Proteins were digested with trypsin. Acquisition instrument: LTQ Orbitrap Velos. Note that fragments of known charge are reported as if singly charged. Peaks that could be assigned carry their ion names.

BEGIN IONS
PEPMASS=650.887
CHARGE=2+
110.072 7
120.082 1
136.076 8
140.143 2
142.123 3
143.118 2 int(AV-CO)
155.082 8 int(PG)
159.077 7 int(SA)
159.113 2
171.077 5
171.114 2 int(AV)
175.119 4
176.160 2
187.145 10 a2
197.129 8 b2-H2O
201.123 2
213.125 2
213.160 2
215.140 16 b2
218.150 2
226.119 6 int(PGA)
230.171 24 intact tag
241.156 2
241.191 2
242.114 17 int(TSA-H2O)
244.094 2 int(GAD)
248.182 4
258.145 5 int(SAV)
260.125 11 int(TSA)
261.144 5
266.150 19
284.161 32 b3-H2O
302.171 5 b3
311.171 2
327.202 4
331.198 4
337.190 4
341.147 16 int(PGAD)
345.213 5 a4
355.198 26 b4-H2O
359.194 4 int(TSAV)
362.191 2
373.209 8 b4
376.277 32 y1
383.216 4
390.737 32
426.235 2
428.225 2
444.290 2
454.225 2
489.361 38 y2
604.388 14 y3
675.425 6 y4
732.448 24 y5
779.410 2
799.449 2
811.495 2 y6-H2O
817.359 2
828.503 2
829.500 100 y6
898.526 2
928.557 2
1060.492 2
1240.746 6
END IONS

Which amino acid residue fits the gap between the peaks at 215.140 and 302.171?
The peaks are 87.031 apart, matching serine (S) with residue mass 87.032.

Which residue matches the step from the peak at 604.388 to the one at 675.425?
Between the peaks lies a gap of 71.037, matching alanine (A), for which the residue mass is 71.037.

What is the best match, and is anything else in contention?
LTSAVPGADIK[TMT6plex]
Estimated confidence: 99%

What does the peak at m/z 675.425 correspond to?
That's y4 at m/z 675.425, in other words the last 4 residues (ADIK), charge 1+.

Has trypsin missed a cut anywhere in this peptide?
The peptide contains none.

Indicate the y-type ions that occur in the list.
y1, y2, y3, y4, y5 and y6.